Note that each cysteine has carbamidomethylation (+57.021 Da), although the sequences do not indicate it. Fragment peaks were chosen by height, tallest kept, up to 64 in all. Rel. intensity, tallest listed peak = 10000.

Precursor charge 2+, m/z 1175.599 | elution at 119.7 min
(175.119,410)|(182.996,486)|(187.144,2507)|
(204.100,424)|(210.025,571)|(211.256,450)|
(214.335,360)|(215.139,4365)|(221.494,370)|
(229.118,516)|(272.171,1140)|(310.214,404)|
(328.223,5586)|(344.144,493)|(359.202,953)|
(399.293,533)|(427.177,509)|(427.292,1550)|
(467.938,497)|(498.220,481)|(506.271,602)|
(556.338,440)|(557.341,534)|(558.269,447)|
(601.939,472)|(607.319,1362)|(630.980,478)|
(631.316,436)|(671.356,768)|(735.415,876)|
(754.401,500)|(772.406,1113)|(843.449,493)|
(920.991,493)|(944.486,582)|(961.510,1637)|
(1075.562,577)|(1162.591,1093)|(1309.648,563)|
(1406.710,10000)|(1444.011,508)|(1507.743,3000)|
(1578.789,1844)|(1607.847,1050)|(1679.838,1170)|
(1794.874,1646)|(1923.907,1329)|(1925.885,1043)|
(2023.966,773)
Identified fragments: y1 175.12, a2 187.14, b2 215.14, int VE 229.12, y2 272.17, b3-18 310.21, b3 328.22, int VED 344.14, y3 359.20, a4 399.29, b4 427.29, y4 506.27, b5 556.34, y5 607.32, b6 671.36, y6 735.42, b7-18 754.40, b7 772.41, b8 843.45, b9 944.49, y8 961.51, y9 1075.56, y10 1162.59, y11 1309.65, y12 1406.71, y13 1507.74, y14 1578.79, y15 1679.84, y16 1794.87, y17 1923.91
Ranking:
  TLLVEDTATPFSNPEKTFSPR | near certain, 99%
PTMs: none | Bonds covered: 18 of 20 | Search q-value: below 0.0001 | From protein: TRUD domain-containing protein (LtaPh_1112700, A0A640KAZ6) | Order taken from the database: T1-L2, P14-E15

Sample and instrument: The study covers Leishmania tarentolae and Trypanosoma cruzi cruzi. Enzymatic digestion was performed using trypsin. The spectra come from Q Exactive, and fragmentation was by HCD.